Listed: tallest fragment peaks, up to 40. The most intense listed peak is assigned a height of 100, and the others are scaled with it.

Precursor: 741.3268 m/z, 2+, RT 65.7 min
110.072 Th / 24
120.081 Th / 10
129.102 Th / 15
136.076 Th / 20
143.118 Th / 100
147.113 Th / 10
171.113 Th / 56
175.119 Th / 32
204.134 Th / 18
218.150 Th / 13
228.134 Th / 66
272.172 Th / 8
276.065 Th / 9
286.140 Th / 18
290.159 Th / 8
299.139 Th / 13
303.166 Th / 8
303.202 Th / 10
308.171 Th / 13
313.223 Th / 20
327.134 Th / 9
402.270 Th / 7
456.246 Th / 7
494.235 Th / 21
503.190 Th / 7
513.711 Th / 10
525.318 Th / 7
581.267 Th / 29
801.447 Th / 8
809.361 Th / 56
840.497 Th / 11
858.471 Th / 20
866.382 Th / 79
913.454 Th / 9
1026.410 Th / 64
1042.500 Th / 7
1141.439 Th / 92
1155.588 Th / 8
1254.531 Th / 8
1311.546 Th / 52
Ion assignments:
175.12: y1 +R
494.24: y4 +GFD
581.27: y5 +S
809.36: y7 +PM
866.38: y8 +G
1026.41: y9 +C(cam)
513.71: y9 2+
1141.44: y10 +D
1254.53: y11 +L
1311.55: y12 +G
171.11: b2 +AV
228.13: b3 +G
456.25: b5 +LD
143.12: a2
276.07: int DC(cam)
286.14: int GLD
120.08: imm F
Best candidate: AVGLDC(cam)GPMSGFDR (very strong)
Modifications: carbamidomethylation on C6
Theoretical neutral mass: 1480.6439 Da
Cleavages seen: 9 of 13
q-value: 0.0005
Neutral mass: 1480.639 Da
Order taken from the database: A1-V2, P8-M9, G11-D13

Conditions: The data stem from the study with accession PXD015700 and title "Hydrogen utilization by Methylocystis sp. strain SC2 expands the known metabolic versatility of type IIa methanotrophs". Taxon: Methylocystis hydrogenophila. Conditions of this sample: strain: SC2; material: cells. Enzymatic digestion was performed using trypsin. What were the spectra measured on? Q Exactive.